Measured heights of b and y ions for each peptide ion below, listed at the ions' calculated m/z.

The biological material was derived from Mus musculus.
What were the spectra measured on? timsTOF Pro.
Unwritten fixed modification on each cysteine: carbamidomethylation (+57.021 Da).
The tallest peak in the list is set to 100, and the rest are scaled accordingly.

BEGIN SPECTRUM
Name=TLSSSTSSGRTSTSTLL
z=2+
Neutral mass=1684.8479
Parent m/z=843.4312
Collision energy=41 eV
Peak m/z, Relative intensity, label
302.171, 100, b3
346.234, 86, y3
389.203, 65, b4
433.266, 83, y4
476.235, 71, b5
534.313, 82, y5
577.283, 88, b6
621.345, 70, y6
722.393, 12, y7
878.494, 81, y8
935.516, 84, y9
964.469, 56, b10
1022.548, 12, y10
1065.517, 32, b11
END SPECTRUM

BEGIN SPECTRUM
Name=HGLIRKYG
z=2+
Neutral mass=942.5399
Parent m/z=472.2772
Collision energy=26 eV
Peak m/z, Relative intensity, label
308.172, 20, b3
367.198, 9, y3
421.256, 22, b4
523.299, 28, y4
577.357, 22, b5
636.383, 14, y5
705.452, 12, b6
749.467, 27, y6
806.488, 100, y7
END SPECTRUM

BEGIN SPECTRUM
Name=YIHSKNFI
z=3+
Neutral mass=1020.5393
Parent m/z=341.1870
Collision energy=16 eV
Peak m/z, Relative intensity, label
315.174, 53, b5(2+)
372.195, 40, b6(2+)
373.203, 43, y6(2+)
414.214, 28, b3
429.745, 92, y7(2+)
445.730, 59, b7(2+)
501.246, 26, b4
521.308, 31, y4
608.340, 100, y5
629.341, 34, b5
743.383, 41, b6
745.399, 5, y6
END SPECTRUM

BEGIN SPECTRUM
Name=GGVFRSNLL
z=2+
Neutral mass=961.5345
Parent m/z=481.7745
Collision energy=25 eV
Peak m/z, Relative intensity, label
517.288, 19, b5
602.362, 33, y5
604.320, 55, b6
718.363, 72, b7
749.430, 100, y6
831.447, 82, b8
848.499, 33, y7
END SPECTRUM

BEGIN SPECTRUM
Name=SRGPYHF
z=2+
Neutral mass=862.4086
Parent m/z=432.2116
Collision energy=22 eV
Peak m/z, Relative intensity, label
301.162, 21, b3
303.145, 69, y2
466.208, 11, y3
561.278, 100, b5
563.261, 38, y4
620.283, 58, y5
698.337, 35, b6
END SPECTRUM

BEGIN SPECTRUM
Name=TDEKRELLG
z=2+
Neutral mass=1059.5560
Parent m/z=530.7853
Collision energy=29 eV
Peak m/z, Relative intensity, label
302.207, 12, y3
346.124, 21, b3
431.250, 14, y4
474.219, 7, b4
587.351, 53, y5
630.321, 26, b5
715.446, 100, y6
759.363, 74, b6
844.489, 90, y7
872.447, 99, b7
959.516, 52, y8
985.531, 9, b8
END SPECTRUM